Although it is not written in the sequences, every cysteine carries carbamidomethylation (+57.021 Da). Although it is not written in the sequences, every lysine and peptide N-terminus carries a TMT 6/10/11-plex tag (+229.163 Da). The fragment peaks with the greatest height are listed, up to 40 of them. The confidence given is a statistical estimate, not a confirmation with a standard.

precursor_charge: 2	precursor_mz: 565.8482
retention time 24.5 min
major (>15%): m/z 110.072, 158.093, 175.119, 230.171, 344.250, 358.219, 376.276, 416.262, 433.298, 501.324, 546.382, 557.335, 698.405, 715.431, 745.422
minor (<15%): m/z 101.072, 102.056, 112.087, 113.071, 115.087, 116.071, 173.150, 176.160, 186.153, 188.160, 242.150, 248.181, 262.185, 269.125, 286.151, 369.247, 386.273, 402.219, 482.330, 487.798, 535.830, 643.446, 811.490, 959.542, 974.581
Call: RLTDLQR (likely)
Assigned peaks:
| m/z | ion |
|---|---|
| 230.171 | cleaved tag |
| 175.119 | y1+ |
| 416.262 | y3+ |
| 698.405 | b4-NH3+ |
| 715.431 | b4+ |
| 557.335 | precursor-NH3++ |
| 358.219 | b4++ |
| 158.093 | y1-NH3+ |
| 745.422 | y6+ |
| 101.072 | imm. Q |
| 112.087 | imm. R-NH3 |
| 386.273 | b1+ |
| 286.151 | y2-NH3+ |
| 811.490 | b5-NH3+ |
| 242.150 | internal LQ |
| 482.330 | b2-NH3+ |

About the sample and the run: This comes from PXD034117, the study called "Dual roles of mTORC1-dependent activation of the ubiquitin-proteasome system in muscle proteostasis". Sample: Mus musculus. Sample conditions: material: skeletal muscle. Digest: trypsin. Measurements were performed with Q Exactive HF as the instrument.